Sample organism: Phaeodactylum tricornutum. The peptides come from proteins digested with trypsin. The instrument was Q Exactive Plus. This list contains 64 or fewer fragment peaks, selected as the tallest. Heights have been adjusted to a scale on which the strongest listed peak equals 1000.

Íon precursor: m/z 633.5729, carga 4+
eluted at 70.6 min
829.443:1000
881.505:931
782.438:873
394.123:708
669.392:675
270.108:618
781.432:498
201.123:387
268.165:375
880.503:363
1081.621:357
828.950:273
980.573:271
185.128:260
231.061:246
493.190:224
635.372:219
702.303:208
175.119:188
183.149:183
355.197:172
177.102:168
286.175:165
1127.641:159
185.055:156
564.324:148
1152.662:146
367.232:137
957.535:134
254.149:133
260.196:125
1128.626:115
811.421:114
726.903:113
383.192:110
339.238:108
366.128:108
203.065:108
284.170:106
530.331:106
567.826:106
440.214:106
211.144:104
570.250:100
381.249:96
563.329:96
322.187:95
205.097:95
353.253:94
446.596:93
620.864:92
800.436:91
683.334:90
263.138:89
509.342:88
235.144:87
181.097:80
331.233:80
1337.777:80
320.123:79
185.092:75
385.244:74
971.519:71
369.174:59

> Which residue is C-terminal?
Lysine, i.e. K.

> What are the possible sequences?
* DDYVPGDIGFDPLGLKPSDAQALK, probability 99%

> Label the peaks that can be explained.
y8 (829.44); b3 (394.12); y13++ (669.39); internal PGD (270.11); internal PLG (268.17); y16++ (828.95); b2 (231.06); b4 (493.19); y11 (1127.64); y11++ (564.32); y9 (957.54); internal VPG (254.15); y2 (260.20); y8-H2O (811.42); y14++ (726.90); internal PGDI (383.19); internal LKP (339.24); a3 (366.13); a2 (203.07); y5 (530.33); internal PGDIG (440.21); internal PSDAQA (570.25); internal PLGL (381.25); y13+++ (446.60); y12++ (620.86); y15++ (800.44); internal PLGLK (509.34); y3 (331.23); y13 (1337.78); internal GFD (320.12); y19++ (971.52); internal VPGD (369.17)
Likely co-fragmented peptide: IATVVFAQLFR, 2+, precursor 632.88. Ions: y1 (175.12); b2 (185.13); b3 (286.18); y2 (322.19); b4 (385.24); y4 (563.33); y6 (781.43); y7 (880.50)